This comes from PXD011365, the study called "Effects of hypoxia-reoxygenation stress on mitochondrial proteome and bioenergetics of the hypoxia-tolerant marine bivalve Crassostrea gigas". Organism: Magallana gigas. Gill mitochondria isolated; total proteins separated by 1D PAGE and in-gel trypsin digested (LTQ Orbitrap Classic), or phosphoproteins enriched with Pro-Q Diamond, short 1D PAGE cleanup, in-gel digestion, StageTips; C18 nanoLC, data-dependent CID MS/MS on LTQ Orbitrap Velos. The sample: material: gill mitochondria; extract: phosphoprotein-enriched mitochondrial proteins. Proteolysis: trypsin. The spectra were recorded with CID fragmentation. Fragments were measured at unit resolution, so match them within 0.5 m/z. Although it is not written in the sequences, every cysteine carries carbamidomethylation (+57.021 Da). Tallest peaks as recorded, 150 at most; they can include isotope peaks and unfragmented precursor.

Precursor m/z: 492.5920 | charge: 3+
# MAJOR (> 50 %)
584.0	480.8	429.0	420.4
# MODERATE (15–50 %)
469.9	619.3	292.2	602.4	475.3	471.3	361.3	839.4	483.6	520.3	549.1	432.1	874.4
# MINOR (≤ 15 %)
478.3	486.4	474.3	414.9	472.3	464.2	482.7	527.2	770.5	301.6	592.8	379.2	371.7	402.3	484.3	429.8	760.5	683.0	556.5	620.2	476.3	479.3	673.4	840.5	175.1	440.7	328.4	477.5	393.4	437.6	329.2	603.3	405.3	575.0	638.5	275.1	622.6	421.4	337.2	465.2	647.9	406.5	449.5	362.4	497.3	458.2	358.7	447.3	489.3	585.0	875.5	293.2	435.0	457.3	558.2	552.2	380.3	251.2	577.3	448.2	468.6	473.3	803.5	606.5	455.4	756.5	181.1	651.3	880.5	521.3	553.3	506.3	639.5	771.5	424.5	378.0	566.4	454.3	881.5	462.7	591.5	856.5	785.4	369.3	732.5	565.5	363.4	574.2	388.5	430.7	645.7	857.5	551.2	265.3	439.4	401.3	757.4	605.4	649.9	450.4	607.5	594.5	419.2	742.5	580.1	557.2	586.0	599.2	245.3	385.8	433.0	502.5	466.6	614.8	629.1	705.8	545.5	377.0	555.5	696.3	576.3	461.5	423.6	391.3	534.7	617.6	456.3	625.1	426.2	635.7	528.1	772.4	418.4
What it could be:
1. YQIDVPSALQWR, probability 99%
Molecular formula: C68H102N18O19
Calculated mass: 1474.7569 Da
Mass error: -1.8 ppm
Bonds covered: 9 of 11
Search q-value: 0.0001
Order not fixed by the main ion series: Y1-Q2, P6-S7
Fragment matches: 175.1: y1 | 292.2: b2 | 361.3: y2 | 362.4: y2 iso1 | 371.7: y6-H2O++ | 402.3: b7++ | 405.3: b3 | 420.4: y7-H2O++ | 429.0: y7++ or b8-H2O++ | 469.9: y8-H2O++ | 471.3: y3-H2O | 489.3: y3 | 520.3: b4 | 521.3: b4 iso1 | 584.0: y10-H2O++ | 592.8: y10++ | 602.4: y4 | 603.3: y4 iso1 | 619.3: b5 | 620.2: b5 iso1 | 673.4: y5 | 803.5: b7 | 839.4: y7-H2O | 840.5: y7-H2O iso1 | 874.4: b8 | 875.5: b8 iso1